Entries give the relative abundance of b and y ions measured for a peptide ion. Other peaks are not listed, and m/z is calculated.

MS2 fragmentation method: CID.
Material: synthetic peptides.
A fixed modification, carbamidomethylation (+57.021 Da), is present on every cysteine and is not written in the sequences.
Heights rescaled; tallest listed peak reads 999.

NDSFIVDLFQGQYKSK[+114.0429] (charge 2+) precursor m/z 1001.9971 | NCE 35
<pre>
317.1092/30 b3
348.1878/300 y2
464.1776/90 b4
476.2827/270 y3
550.2802/10 y8^2
577.2617/200 b5
606.8222/20 y9^2
639.3461/400 y4
664.3357/20 y10^2
676.3301/140 b6
713.8699/40 y11^2
767.4046/100 y5
770.4119/90 y12^2
791.3570/180 b7
824.4261/929 y6
828.4069/10 b14^2
843.9461/120 y13^2
871.9229/10 b15^2
887.4622/579 y14^2
904.4411/260 b8
944.9756/599 y15^2
952.4847/330 y7
1051.5095/250 b9
1099.5531/829 y8
1179.5681/150 b10
1212.6372/559 y9
1236.5895/90 b11
1327.6641/999 y10
1364.6481/160 b12
1426.7325/829 y11
1527.7114/200 b13
1539.8165/220 y12
1655.8064/170 b14
1686.8850/30 y13
1742.8384/160 b15
</pre>

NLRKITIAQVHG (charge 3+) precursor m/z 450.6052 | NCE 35
<pre>
156.5870/25 y3^2
213.0982/202 y2
228.1343/51 b2
256.1348/25 y5^2
312.1666/101 y3
313.2108/367 b5^2
363.7347/139 b6^2
384.2354/114 b3
419.7427/430 y8^2
440.2252/114 y4
455.7953/25 b8^2
483.7902/13 y9^2
511.2623/999 y5
512.3303/582 b4
519.8246/127 b9^2
561.8408/190 y10^2
569.3588/354 b10^2
618.3828/76 y11^2
624.3464/392 y6
625.4144/367 b5
725.3940/266 y7
726.4621/152 b6
838.4781/13 y8
839.5461/25 b7
910.5833/38 b8
</pre>

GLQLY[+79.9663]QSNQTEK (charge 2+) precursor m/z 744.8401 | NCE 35
<pre>
276.1554/50 y2
299.1714/250 b3
377.2031/290 y3
412.2554/170 b4
505.2617/170 y4
539.2161/30 y8^2
595.7581/40 y9^2
619.3046/360 y5
655.2851/579 b5
659.7874/969 y10^2
706.3366/589 y6
716.3294/60 y11^2
783.3437/230 b6
834.3952/859 y7
870.3757/160 b7
984.4186/150 b8
1077.4248/999 y8
1112.4772/290 b9
1190.5089/609 y9
1213.5249/120 b10
1342.5675/250 b11
</pre>

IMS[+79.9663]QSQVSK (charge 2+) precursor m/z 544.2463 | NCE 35
<pre>
234.1448/260 y2
245.1318/310 b2
333.2133/200 y3
412.1302/100 b3
422.1840/10 y7^2
461.2718/100 y4
487.7043/280 y8^2
548.3038/20 y5
627.2208/20 b5
676.3624/120 y6
755.2794/40 b6
843.3608/999 y7
854.3478/90 b7
941.3798/40 b8
974.4012/100 y8
</pre>

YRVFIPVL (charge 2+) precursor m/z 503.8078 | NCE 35
<pre>
328.2231/799 y3
388.7263/410 b6^2
438.2605/749 b7^2
441.3072/40 y4
566.3085/40 b4
679.3926/999 b5
875.5138/330 b7
</pre>